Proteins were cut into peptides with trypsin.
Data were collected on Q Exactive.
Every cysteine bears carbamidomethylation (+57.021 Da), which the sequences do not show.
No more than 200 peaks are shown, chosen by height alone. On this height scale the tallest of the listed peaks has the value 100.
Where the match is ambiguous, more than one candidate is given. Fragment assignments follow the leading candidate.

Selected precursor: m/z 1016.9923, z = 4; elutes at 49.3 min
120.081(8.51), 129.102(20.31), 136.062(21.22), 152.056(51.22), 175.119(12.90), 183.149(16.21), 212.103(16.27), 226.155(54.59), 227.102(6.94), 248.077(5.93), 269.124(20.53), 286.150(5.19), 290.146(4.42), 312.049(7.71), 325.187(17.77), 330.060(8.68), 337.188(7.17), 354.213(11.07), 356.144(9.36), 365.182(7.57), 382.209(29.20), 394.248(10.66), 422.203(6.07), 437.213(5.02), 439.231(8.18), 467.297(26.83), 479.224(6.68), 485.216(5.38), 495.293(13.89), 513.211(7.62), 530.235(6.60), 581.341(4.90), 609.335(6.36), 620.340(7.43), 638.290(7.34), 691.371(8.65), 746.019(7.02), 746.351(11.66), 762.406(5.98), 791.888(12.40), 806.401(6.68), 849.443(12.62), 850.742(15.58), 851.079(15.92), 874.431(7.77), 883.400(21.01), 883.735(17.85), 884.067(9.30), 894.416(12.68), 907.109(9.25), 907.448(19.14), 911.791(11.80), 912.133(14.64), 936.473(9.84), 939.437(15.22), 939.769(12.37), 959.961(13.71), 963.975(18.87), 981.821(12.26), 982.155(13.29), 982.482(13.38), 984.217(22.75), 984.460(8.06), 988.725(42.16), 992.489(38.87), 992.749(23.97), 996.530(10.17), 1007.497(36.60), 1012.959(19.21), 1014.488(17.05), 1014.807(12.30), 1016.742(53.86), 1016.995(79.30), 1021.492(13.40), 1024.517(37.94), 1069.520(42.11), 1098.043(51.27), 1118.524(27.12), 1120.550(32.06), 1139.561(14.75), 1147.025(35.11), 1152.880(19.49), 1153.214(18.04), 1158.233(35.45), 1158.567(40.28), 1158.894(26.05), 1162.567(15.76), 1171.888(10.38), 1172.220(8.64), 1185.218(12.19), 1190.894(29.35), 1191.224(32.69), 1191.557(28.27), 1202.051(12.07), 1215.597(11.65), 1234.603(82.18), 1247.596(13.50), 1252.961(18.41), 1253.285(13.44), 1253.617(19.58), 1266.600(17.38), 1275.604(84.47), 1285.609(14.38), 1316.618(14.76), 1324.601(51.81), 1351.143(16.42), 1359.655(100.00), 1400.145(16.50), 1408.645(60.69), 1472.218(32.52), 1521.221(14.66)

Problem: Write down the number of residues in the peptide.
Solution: 40 amino acid residues.

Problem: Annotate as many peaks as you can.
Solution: 175.119 y1, 620.340 y6, 691.371 y7, 762.406 y8, 849.443 y9, 936.473 y10, 1234.603 y13, 1118.524 y21^2+, 746.019 y21^3+, 1147.025 y22^2+, 1324.601 y25^2+, 883.400 y25^3+, 1408.645 y27^2+, 939.437 y27^3+, 1521.221 y29^2+, 1014.488 y29^3+, 1152.880 y33^3+, 1171.888 y34^3+, 1190.894 y35^3+, 1247.596 y37^3+, 1285.609 y38^3+, 988.725 y39^4+, 325.187 b3, 382.209 b4, 495.293 b5, 609.335 b7, 1024.517 b11, 337.188 y7-H2O^2+, 1012.959 y19-NH3^2+, 1069.520 y21-H3PO4^2+, 1098.043 y22-H3PO4^2+, 1162.567 y23-H3PO4^2+, 1275.604 y25-H3PO4^2+, 1359.655 y27-H3PO4^2+, 1400.145 y27-NH3^2+, 1472.218 y29-H3PO4^2+, 365.182 b4-NH3, 1007.497 b11-NH3, 183.149 a2, 354.213 a4, 467.297 a5, 581.341 a7, 996.530 a11, 992.489 prec-H3PO4^4+, 1016.995 prec^4+, 212.103 internal PN, 226.155 internal PK, 227.102 internal PE, 269.124 internal PNG, 356.144 internal PEE, 394.248 internal PKPA, 439.231 internal PNGLG, 120.081 Imm-F, 746.351 y21^3+ M+1, 883.735 y25^3+ M+1, 884.067 y25^3+ M+2, 939.769 y27^3+ M+1, 1153.214 y33^3+ M+1, 1172.220 y34^3+ M+1, 1191.224 y35^3+ M+1, 1191.557 y35^3+ M+2

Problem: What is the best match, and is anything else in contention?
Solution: LPNGLGGPNGFPKPAPEEGPPELNRQS[Phospho]PNSSSAATSVASR, 0.98